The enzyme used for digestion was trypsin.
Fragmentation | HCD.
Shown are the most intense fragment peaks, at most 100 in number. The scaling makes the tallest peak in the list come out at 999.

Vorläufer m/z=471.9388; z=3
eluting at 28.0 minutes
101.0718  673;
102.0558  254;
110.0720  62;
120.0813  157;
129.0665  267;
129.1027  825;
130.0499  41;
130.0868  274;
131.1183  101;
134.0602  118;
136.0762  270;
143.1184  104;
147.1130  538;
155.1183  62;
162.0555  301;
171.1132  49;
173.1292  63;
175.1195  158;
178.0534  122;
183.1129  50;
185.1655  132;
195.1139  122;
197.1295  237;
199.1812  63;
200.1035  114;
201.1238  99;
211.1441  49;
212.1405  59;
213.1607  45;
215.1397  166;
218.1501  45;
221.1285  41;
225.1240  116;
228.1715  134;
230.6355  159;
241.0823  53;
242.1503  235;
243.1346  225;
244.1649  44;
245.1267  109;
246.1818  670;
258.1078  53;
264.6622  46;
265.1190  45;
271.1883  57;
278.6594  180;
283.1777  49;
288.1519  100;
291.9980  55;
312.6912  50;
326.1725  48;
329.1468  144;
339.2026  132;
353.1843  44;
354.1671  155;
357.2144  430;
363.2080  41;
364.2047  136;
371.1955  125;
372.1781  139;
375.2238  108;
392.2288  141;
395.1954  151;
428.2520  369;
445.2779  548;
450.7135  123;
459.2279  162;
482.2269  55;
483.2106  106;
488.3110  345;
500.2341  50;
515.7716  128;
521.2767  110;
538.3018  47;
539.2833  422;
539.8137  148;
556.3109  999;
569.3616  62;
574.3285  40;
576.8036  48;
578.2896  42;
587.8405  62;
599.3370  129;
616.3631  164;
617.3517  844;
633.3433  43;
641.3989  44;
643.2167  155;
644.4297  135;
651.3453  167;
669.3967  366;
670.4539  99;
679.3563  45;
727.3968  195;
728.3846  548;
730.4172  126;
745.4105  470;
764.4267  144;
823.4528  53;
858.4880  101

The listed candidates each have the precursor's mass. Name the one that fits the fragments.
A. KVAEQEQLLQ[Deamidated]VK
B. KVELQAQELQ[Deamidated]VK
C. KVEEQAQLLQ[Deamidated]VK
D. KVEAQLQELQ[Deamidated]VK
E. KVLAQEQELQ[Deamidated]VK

D fits best. b and y ions matched in the spectrum: 9 for A, 9 for B, 6 for C, 13 for D and 8 for E.

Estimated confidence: 99%
Fragment ions: 101.0718: immonium Q | 102.0558: immonium E | 129.1027: y1-H2O+ | 130.0868: y1-NH3+ | 147.1130: y1+ | 200.1035: int(AQ) | 211.1441: b2-NH3+ | 215.1397: int(EL-CO) | 225.1240: int(EL-H2O) | 228.1715: b2+ | 242.1503: int(QL) | 243.1346: int(EL) | 246.1818: y2+ | 258.1078: int(QE) | 278.6594: b5++ | 329.1468: int(EAQ) | 339.2026: b3-H2O+ | 353.1843: int(LQE-H2O) | 354.1671: int(ELQ[Deamidated]-H2O) | 357.2144: b3+ | 364.2047: y6-H2O++ | 371.1955: int(LQE) | 372.1781: int(ELQ[Deamidated]) | 375.2238: y3+ | 428.2520: b4+ | 488.3110: y4+ | 500.2341: int(QELQ[Deamidated]) | 538.3018: b5-H2O+ | 539.2833: b5-NH3+ | 556.3109: b5+ | 599.3370: y5-H2O+ | 617.3517: y5+ | 641.3989: a6+ | 669.3967: b6+ | 727.3968: y6-H2O+ | 728.3846: y6-NH3+ | 745.4105: y6+ | 858.4880: y7+